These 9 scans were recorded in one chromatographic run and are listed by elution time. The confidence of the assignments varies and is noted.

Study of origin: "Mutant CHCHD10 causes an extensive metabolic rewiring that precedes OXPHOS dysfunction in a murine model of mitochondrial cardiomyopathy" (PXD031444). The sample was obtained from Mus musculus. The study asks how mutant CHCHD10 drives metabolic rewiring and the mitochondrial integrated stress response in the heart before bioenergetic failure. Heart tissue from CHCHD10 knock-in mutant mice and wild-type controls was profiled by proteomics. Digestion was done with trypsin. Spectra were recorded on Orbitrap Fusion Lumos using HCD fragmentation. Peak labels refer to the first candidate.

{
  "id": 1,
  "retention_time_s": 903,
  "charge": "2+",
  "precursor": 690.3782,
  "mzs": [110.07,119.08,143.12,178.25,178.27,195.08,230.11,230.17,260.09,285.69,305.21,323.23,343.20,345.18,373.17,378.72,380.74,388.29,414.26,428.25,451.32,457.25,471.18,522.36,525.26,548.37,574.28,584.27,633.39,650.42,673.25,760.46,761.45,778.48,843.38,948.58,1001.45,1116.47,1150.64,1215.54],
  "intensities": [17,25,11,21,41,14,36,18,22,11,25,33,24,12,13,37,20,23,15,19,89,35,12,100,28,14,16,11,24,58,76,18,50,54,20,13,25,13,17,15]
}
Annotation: 451.32 y1 +K(tmtpro) | 522.36 y2 +A | 650.42 y3 +Q | 778.48 y4 +Q | 948.58 y6 +GI | 1150.64 y8 +SD | 230.11 b2 +TQ | 633.39 y3-NH3 | 760.46 y4-H2O | 761.45 y4-NH3 | 471.18 b5-H2O | 584.27 b6-H2O | 260.09 int SDG | 373.17 int SDGI | 305.21 tag ion
Candidate: TQSDGIQQAK(tmtpro), probability 0.99
Protein match: Protein cereblon (Crbn, Q8C7D2)

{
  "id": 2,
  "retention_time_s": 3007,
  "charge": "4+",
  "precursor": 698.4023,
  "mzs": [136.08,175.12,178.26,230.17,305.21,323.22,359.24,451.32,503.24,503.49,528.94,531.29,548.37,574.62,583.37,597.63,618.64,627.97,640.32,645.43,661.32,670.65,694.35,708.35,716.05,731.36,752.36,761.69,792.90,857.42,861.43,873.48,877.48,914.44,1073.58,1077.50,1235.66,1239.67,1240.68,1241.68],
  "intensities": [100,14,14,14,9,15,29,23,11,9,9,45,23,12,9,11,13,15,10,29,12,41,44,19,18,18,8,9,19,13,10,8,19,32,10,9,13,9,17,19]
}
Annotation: 451.32 y1 +K(tmtpro) | 548.37 y2 +P | 645.43 y3 +P | 1073.58 b13^2 | 305.21 tag ion
Candidate: (tmtpro)-TVTIK(tmtpro)EDQVMQQNPPK(tmtpro), carrying a sodium ion in place of a proton (+21.982 Da) at an undetermined site, probability 0.35

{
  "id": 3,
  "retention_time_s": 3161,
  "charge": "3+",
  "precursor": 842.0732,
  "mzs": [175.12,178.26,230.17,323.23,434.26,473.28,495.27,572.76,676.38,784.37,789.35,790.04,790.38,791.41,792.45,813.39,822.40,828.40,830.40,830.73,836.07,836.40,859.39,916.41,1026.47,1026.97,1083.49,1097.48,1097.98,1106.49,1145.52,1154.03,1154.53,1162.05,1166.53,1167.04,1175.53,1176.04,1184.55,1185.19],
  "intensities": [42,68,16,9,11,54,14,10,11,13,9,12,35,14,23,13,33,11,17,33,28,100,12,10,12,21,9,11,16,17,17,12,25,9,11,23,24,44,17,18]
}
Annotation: 175.12 y1 +R | 473.28 y4 +NIA | 789.35 y14^2 | 434.26 b1 +(tmtpro)-E | 676.38 b3 +LE | 791.41 b4 +D | 1026.47 b15^2 | 1083.49 b16^2 +N | 916.41 y16-NH3^2 | 1166.53 b18-H2O^2 | 1167.04 b18-NH3^2 | 836.07 prec-H2O^3 | 836.40 prec-NH3^3 | 1026.97 b15^2+i
Candidate: (tmtpro)-ELEDRFASEANGYQDNIAR and a sodium ion in place of a proton (+21.982 Da), position not fixed by the fragments, probability 0.40

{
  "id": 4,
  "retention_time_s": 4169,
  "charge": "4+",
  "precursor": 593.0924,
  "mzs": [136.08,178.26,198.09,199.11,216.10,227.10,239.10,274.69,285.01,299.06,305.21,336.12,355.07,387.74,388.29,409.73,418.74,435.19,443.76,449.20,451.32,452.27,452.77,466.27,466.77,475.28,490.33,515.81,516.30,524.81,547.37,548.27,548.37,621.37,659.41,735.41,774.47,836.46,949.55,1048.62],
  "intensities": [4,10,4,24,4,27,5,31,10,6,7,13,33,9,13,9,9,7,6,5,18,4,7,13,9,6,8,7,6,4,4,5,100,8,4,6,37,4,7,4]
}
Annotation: 451.32 y1 +K(tmtpro) | 548.37 y2 +P | 274.69 y2^2 | 774.47 y4 +PE | 387.74 y4^2 | 490.33 b2 +K(tmtpro)G | 621.37 b3 +M | 735.41 b4 +N | 836.46 b5 +T | 418.74 b5^2 | 949.55 b6 +L | 475.28 b6^2 | 1048.62 b7 +V | 524.81 b7^2 | 659.41 y3-H2O | 409.73 b5-H2O^2 | 466.27 b6-H2O^2 | 466.77 b6-NH3^2 | 515.81 b7-H2O^2 | 516.30 b7-NH3^2 | 198.09 int NT-H2O | 199.11 int PE-CO | 216.10 int NT | 227.10 int PE | 336.12 int GYD | 435.19 int VGYD | 449.20 int GYDL | 136.08 Imm-Y | 305.21 tag ion
Candidate: K(tmtpro)GMNTLVGYDLVPEPK(tmtpro), probability 0.80; alternatively (tmtpro)-KGMNTLVGYDLVPEPK(tmtpro), probability 0.15
Localization is not certain.
Protein match: Cytochrome c oxidase subunit 5A, mitochondrial (Cox5a, P12787)

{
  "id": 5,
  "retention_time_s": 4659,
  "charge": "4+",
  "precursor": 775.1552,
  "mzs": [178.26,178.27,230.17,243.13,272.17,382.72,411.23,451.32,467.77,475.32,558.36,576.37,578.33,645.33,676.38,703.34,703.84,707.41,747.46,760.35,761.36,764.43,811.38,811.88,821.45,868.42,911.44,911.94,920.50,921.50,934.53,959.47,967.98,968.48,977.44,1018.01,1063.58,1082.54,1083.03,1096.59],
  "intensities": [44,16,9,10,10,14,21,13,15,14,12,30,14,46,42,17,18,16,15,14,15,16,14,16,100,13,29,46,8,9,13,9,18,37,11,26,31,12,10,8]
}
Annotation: 272.17 y2 +PR | 645.33 y5 +GC(cam)R | 760.35 y6 +N(deam) | 703.34 y12^2 | 811.38 y14^2 +TD | 911.44 y16^2 +SI | 967.98 y17^2 +I | 475.32 b2 +(tmtpro)-GL | 576.37 b3 +T | 707.41 b4 +M | 764.43 b5 +G | 821.45 b6 +G | 934.53 b7 +L | 1063.58 b8 +E | 977.44 y8-NH3 | 959.47 y17-NH3^2 | 558.36 b3-H2O | 243.13 int LE | 703.84 y12^2+i | 761.36 y6+i | 811.88 y14^2+i | 911.94 y16^2+i | 968.48 y17^2+i
Candidate: (tmtpro)-GLTMGGLEVISITDNTPVPHN(deam)GC(cam)RPR with an M+1 precursor, probability 0.90
Protein match: Small ribosomal subunit protein uS11m (Mrps11, Q9DCA2)

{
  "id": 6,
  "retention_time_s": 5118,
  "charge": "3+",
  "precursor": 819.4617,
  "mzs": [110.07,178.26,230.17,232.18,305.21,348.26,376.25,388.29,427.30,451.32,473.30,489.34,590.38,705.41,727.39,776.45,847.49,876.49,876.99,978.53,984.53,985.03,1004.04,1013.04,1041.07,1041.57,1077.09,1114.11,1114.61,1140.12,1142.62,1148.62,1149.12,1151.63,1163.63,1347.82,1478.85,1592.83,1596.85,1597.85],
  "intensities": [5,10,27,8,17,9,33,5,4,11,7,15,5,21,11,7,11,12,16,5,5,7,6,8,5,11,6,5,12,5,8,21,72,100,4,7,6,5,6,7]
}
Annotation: 451.32 y1 +K(tmtpro) | 1347.82 y6 | 1478.85 y7 +M | 876.49 y10^2 +AAM | 984.53 y12^2 +TD | 1041.07 y13^2 +I | 376.25 b1 +(tmtpro)-A | 489.34 b2 +I | 590.38 b3 +T | 705.41 b4 +D | 776.45 b5 +A | 847.49 b6 +A | 978.53 b7 +M | 348.26 a1 | 305.21 tag ion | 876.99 y10^2+i | 985.03 y12^2+i | 1041.57 y13^2+i
Candidate: (tmtpro)-AITDAAMMAEELK(tmtpro)K(tmtpro) + a sodium ion in place of a proton (+21.982 Da) (site open), probability 0.90

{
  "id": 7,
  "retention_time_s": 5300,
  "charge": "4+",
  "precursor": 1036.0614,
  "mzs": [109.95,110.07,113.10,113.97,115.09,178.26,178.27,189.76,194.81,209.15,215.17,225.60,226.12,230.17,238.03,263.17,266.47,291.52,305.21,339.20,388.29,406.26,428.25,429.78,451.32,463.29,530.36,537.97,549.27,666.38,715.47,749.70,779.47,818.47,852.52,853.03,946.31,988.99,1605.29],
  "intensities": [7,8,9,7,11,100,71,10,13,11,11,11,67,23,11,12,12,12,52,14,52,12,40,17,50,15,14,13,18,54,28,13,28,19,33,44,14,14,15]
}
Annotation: 428.25 y4 | 406.26 b1 +(tmtpro)-T | 666.38 b3 +LM(ox) | 779.47 b4 +I | 852.52 b10^2 | 715.47 b4-CH4SO | 305.21 tag ion | 853.03 b10^2+i
Candidate: (tmtpro)-TLM(ox)IPGPQLK(tmtpro)PWEEYEETQGEAQK(tmtpro)PQLA with an M+1 precursor, probability 0.55

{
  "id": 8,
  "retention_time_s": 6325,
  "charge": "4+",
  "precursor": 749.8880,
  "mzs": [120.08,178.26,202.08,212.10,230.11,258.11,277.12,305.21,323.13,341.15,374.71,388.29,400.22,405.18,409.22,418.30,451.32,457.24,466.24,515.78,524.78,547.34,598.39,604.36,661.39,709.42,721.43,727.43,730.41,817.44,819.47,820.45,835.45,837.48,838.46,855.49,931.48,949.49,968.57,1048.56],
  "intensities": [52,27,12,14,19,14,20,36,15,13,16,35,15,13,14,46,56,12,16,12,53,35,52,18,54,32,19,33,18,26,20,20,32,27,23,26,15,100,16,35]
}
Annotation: no ion series assigned
Candidate: none found

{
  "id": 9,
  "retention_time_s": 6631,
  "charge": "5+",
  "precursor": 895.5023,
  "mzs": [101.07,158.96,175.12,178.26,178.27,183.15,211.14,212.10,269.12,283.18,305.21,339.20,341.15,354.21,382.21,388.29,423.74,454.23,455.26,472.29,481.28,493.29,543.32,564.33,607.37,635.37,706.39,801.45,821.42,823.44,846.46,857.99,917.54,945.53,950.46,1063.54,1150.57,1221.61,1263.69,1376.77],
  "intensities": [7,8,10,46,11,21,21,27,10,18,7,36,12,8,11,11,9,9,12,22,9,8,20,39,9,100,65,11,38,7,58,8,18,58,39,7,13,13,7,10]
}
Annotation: 175.12 y1 +R | 472.29 y4 +PLS | 543.32 y5 +A | 706.39 y6 +Y | 821.42 y7 +N(deam) | 950.46 y8 +E | 1063.54 y9 +L | 1150.57 y10 +S | 1221.61 y11 +A | 493.29 b2 +(tmtpro)-TS | 564.33 b3 +A | 635.37 b4 +A | 846.46 b7 +PGG | 945.53 b8 +V | 455.26 y4-NH3 | 607.37 a4 | 917.54 a8 | 183.15 int PL-CO | 211.14 int PL | 212.10 int PN | 269.12 int PNG | 339.20 int PLQ | 341.15 int PQD | 382.21 int LPNG | 454.23 int PQDL | 481.28 int PNGLV | 101.07 Imm-Q | 305.21 tag ion
Candidate: (tmtpro)-TSAAPGGVPLQPQDLEFTK(tmtpro)LPNGLVIASLEN(deam)YAPLSR, probability 0.90
Protein match: Cytochrome b-c1 complex subunit 2, mitochondrial (Uqcrc2, Q9DB77)